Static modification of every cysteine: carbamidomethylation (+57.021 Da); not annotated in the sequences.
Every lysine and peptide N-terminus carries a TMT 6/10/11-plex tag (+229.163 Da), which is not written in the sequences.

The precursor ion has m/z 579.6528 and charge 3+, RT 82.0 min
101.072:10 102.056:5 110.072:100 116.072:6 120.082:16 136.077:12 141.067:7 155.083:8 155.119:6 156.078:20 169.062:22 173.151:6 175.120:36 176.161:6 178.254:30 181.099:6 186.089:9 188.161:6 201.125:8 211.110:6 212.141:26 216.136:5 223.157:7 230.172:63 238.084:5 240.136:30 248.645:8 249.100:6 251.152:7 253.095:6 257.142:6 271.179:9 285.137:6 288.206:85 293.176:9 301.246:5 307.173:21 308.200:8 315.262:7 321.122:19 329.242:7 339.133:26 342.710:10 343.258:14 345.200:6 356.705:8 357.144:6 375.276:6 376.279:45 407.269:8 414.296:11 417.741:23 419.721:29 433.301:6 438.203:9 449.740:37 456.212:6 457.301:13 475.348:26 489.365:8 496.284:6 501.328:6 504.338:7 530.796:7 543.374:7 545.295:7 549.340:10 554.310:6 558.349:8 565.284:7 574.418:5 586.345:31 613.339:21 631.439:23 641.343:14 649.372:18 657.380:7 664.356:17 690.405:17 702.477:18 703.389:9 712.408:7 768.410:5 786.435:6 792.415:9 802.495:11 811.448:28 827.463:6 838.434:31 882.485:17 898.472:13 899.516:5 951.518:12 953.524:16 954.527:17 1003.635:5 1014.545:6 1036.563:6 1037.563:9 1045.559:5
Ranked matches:
#1 LNEHDLHFVDIR (0.99)
Modifications: only the fixed ones
Formula: C75[13C]4H122N21[15N]O22
Intensity explained: 36%
Cleavages seen: 9 of 11
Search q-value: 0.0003
Protein: t-SNARE coiled-coil homology domain-containing protein (Dhaf_2019, B8FRE1)
Position in protein: 42-53
Precursor neutral mass: 1735.937 Da
Assignments:
| m/z | ion |
|---|---|
| 110.072 | imm. H |
| 288.206 | y2 |
| 230.172 | tag ion |
| 175.120 | y1 |
| 838.434 | b5 |
| 586.345 | b3 |
| 419.721 | b5^2+ |
| 649.372 | y5 |
| 882.485 | y7-NH3 |
| 120.082 | imm. F |
| 343.258 | b1 |
| 457.301 | b2 |
| 951.518 | b6 |
| 271.179 | y2-NH3 |
| 558.349 | a3 |
| 315.262 | a1 |
| 786.435 | y6 |
| 1014.545 | y8 |
| 899.516 | y7 |
| 102.056 | imm. E |

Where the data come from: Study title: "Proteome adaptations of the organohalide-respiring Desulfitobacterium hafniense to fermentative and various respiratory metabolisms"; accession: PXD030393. The sample material stems from Desulfitobacterium hafniense DCB-2. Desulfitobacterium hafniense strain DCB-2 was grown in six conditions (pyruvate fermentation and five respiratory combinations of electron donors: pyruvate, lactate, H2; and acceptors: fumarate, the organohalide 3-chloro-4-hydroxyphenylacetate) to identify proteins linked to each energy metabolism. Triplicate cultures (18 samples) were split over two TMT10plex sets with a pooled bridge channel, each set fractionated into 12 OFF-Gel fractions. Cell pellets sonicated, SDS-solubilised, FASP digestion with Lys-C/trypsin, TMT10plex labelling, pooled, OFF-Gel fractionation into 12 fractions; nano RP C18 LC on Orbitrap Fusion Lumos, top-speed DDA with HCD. The protein sample was treated with trypsin for digestion. How were the spectra acquired? On Orbitrap Fusion Lumos, using HCD.